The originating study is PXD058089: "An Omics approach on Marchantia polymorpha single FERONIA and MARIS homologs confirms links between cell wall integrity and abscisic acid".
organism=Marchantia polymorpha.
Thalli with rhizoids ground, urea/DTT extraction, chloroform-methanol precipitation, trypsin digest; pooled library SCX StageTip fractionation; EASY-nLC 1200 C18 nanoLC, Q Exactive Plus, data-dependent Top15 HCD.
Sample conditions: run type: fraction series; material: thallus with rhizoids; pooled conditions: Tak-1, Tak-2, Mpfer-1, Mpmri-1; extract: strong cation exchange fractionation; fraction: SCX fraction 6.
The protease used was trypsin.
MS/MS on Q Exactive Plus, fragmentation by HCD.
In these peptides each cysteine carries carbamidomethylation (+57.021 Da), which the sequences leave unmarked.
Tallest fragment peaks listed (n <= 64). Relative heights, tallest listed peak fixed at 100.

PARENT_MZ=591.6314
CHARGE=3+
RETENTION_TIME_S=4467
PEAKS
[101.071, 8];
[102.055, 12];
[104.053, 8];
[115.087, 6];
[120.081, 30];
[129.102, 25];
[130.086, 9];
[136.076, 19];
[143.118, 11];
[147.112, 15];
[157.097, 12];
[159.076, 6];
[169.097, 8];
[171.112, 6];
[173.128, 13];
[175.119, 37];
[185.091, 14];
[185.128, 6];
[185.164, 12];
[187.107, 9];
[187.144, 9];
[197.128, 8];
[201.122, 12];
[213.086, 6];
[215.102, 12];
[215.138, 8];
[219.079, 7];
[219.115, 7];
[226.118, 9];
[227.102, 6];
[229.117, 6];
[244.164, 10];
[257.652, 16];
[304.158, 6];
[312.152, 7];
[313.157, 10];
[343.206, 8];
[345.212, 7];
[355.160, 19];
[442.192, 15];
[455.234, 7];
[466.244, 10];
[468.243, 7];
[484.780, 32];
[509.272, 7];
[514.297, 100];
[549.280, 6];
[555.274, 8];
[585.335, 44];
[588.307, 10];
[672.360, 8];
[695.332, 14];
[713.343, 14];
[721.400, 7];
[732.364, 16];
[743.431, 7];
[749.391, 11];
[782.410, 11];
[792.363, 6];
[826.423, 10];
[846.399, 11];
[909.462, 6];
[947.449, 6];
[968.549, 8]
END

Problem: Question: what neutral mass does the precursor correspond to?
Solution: In daltons, 1771.872, from (m/z − 1.00728) × 3.

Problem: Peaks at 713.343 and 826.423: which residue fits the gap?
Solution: The difference is 113.080, which corresponds to leucine or isoleucine (L/I), residue mass 113.084.

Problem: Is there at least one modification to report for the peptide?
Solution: Yes, the peptide carries oxidation on M11.

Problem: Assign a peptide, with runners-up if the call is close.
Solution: {"SPEQISALTNM[Oxidation]APLER": "near certain"}

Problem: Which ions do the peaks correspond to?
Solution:
- immonium Q, 101.071
- immonium E, 102.055
- immonium M, 104.053
- a(2), 157.097
- int. SA, 159.076
- int. AP, 169.097
- int. IS-CO, 173.128
- y(1), 175.119
- b(2), 185.091
- int. AL, 185.128
- int. LT-CO, 187.144
- int. LT-H2O, 197.128
- int. IS, 201.122
- int. LT, 215.138
- int. M[Oxidation]A, 219.079
- int. PE, 227.102
- y(4) 2+, 257.652
- y(2), 304.158
- int. PEQ, 355.160
- b(4), 442.192
- int. PEQI, 468.243
- y(4), 514.297
- b(5), 555.274
- y(5), 585.335
- b(7)-H2O, 695.332
- b(7), 713.343
- y(6), 732.364
- y(7)-CH4SO, 782.410
- b(8), 826.423
- y(7), 846.399
- b(9)-H2O, 909.462
- y(8), 947.449

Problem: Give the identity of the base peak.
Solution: The ion observed at m/z 514.297 is y(4). It represents the last 4 residues (PLER), charge 1+.

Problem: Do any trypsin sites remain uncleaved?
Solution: Missed cleavages: none.